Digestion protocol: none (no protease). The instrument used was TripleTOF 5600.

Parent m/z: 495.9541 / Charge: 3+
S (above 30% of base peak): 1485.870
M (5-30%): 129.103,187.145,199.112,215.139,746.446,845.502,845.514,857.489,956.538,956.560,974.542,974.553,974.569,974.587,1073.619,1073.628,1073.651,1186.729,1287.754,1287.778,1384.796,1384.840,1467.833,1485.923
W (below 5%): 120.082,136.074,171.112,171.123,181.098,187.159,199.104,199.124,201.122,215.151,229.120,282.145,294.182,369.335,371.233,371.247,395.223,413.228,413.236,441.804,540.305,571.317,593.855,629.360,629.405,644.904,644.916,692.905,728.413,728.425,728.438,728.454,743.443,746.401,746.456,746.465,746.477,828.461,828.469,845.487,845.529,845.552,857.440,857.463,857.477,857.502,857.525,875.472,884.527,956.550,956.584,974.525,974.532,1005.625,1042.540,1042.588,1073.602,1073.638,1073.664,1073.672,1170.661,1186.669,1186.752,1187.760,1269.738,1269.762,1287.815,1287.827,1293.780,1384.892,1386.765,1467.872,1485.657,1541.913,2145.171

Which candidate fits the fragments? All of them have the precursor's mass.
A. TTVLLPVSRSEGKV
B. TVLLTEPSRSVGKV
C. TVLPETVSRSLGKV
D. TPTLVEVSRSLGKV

D.

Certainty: probable
Peak annotations:
- y12, 1287.75
- y9, 974.57
- y11, 1186.73
- y10, 1073.63
- y13, 1384.80
- y8, 845.51
- b2, 199.10
- y12-H2O, 1269.76
- a2, 171.11
- y7-H2O, 728.44
- y9-H2O, 956.55
- y7, 746.46
- b4-H2O, 395.22
- b2-H2O, 181.10
- y13^2, 692.91
- b4, 413.24
- b3-H2O, 282.15
- y11^2, 593.86